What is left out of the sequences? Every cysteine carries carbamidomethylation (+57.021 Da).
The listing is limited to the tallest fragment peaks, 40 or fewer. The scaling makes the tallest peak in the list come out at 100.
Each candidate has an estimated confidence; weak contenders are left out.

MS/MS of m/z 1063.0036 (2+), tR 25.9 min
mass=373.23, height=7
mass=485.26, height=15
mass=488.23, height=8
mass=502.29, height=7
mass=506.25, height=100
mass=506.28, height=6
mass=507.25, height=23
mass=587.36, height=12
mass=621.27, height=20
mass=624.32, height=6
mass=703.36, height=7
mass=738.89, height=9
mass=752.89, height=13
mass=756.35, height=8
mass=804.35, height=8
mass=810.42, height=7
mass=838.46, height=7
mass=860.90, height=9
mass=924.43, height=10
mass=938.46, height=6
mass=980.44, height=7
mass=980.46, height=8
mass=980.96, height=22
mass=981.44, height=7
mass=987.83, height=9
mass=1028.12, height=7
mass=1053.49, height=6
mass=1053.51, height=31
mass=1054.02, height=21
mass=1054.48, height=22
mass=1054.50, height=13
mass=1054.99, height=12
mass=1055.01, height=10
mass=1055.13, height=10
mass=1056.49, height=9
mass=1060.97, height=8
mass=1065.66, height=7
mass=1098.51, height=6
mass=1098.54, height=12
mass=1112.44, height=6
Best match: ATLSELHCDKLHVDPENF
Estimated confidence: fairly confident, 90%
PTMs: only the fixed ones | Elemental formula: C92H141N25O31S | Monoisotopic mass: 2123.9946 Da | Precursor error: -0.9 ppm | Intensity explained: 41% | Cleavages seen: 5 of 17 | From protein: Hemoglobin subunit beta (HBB, P68871) | Protein positions: 87-104 | Protein's organism: Homo sapiens | Measured neutral mass: 2123.993 Da | Residues the ladder does not order: A1-S4, L6-D9, K10-V13, P15-F18
What each peak is:
m/z 506.25: y4
m/z 621.27: y5 +D
m/z 1098.54: y9
m/z 373.23: b4
m/z 502.29: b5 +E
m/z 752.89: b13^2+
m/z 810.42: b14^2+ +D
m/z 488.23: y4-H2O
m/z 587.36: a6
m/z 1053.51: p-H2O^2+

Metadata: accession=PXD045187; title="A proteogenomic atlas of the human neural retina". The sample is from Homo sapiens. The sample: material: neural retina; clinical group: healthy (no visual impairment). The peptides come from proteins digested with chymotrypsin. The instrument in this experiment was timsTOF Pro 2. Low-resolution MS/MS; allow 0.5 m/z on fragment masses.